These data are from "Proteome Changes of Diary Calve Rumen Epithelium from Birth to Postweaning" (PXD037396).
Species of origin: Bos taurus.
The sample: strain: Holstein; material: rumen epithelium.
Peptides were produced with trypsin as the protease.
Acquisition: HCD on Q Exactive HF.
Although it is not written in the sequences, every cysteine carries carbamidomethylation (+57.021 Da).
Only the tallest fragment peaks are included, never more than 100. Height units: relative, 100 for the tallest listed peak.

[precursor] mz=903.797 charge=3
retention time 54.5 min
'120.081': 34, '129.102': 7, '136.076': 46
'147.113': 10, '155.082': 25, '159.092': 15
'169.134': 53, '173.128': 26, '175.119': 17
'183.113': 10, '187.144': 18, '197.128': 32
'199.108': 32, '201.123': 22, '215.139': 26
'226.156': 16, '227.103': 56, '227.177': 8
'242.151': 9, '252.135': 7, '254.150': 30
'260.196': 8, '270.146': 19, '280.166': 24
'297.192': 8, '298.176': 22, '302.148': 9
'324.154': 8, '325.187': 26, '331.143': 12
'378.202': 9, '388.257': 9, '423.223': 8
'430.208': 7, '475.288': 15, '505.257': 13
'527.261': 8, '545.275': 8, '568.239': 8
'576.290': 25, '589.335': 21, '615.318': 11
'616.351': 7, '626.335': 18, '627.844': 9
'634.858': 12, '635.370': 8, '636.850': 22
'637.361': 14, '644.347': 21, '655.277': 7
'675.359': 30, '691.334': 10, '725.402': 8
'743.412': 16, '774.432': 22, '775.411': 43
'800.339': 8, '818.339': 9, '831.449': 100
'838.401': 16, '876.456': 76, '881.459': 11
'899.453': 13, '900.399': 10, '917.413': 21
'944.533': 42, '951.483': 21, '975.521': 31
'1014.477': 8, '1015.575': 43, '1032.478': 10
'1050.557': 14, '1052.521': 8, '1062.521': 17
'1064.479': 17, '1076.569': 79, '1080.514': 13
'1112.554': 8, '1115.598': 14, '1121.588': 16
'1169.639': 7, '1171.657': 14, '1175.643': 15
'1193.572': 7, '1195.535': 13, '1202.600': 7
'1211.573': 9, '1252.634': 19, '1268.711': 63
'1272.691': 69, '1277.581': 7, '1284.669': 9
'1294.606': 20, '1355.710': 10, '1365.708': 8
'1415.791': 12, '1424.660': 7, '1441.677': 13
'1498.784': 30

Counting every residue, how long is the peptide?
A total of 26 residues.

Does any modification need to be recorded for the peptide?
No, none.

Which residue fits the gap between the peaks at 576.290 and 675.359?
Peak-to-peak difference 99.069; matches valine (V), residue mass 99.068.

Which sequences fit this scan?
* TLYPGQGNNSYVFPGVALGVVACGLR, probability 99%

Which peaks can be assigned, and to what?
120.081: imm. F
136.076: imm. Y
175.119: y1
187.144: a2
197.128: b2-H2O
215.139: b2
242.151: internal ALG
254.150: internal PGV
302.148: internal FPG
325.187: internal PGVA
331.143: internal VAC
378.202: b3
430.208: internal VVAC
505.257: y4
576.290: y5
634.858: y13++
675.359: y6
774.432: y7
831.449: y8
944.533: y9
1014.477: b10-H2O
1015.575: y10
1032.478: b10
1171.657: y12
1195.535: b11
1268.711: y13
1277.581: b12-NH3
1294.606: b12
1415.791: y14
1424.660: b13-NH3
1441.677: b13
Probably co-isolated: ISSIQATTAAGSGHPTSCCSAAEIMAVLFFHTMR/4 at m/z 903.43, with b2 201.123, y5 691.334, y6 838.401, y7 951.483, y8 1050.557, y9 1121.588, y10 1252.634, y11 1365.708